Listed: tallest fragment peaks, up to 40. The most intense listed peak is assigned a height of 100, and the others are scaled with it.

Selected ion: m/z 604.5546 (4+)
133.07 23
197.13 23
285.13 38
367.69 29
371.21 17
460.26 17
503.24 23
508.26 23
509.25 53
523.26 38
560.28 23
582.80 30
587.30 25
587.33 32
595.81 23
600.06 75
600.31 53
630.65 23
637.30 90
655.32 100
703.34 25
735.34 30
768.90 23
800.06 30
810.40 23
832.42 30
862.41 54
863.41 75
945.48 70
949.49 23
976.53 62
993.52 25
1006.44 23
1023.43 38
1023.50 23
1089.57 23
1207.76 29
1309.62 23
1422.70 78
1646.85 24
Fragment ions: 523.26 [y4] | 637.30 [y5] | 1023.43 [y9] | 1309.62 [y12] | 655.32 [y12^2] | 1422.70 [y13] | 832.42 [y15^2] | 945.48 [y17^2] | 630.65 [y17^3] | 993.52 [b8] | 1006.44 [y9-NH3] | 703.34 [y13-NH3^2] | 371.21 [b3-H2O] | 508.26 [b4-H2O] | 509.25 [b4-NH3] | 735.34 [b6-NH3] | 367.69 [b6-H2O^2] | 862.41 [b7-H2O] | 863.41 [b7-NH3] | 1089.57 [b9-NH3] | 595.81 [b10-NH3^2] | 810.40 [b14-NH3^2] | 600.06 [parent-H2O^4] | 600.31 [parent-NH3^4]
Proposed peptide: QLFHPEQLITGKEDAANNYAR (confidence 0.65) or QLFHPEQIITGKEDAANNYAR (confidence 0.25)
Measured neutral mass: 2414.189 Da

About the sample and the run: Organism of origin: Opisthorchis viverrini. Sample conditions: material: 120k extracellular vesicles from adult worm excretory/secretory products; medium: RPMI 1640 with 1% glucose; extract: surface peptides (trypsin shaving). The peptides come from proteins digested with trypsin. Mass spectrometer used: TripleTOF 6600.